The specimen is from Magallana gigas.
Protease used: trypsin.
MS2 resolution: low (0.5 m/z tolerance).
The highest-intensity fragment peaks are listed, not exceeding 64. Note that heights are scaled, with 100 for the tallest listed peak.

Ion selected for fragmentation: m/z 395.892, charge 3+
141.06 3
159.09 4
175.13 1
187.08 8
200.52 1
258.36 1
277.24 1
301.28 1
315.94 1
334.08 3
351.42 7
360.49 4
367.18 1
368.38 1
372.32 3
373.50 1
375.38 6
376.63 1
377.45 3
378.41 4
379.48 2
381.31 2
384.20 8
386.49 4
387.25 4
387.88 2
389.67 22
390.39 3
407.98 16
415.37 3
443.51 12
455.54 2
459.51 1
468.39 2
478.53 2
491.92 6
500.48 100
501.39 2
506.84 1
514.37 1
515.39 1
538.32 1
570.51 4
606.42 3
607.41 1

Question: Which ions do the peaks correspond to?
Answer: 351.42 is y6^2 | 407.98 is y7^2 +L | 443.51 is y8^2 +A | 500.48 is y9^2 +N | 187.08 is b2 +GE | 372.32 is b4 +NA | 159.09 is a2

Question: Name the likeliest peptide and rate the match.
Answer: GENALADVIKR, 0.99

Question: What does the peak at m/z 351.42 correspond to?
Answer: You are looking at y6^2 at m/z 351.42, which corresponds to the last 6 residues (ADVIKR), charge 2+.

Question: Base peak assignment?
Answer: m/z 500.48 is identified as y9^2, representing the last 9 residues (NALADVIKR), charge 2+.

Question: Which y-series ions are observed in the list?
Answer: y6, y7, y8 and y9.

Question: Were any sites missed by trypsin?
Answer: Missed after K10; count 1.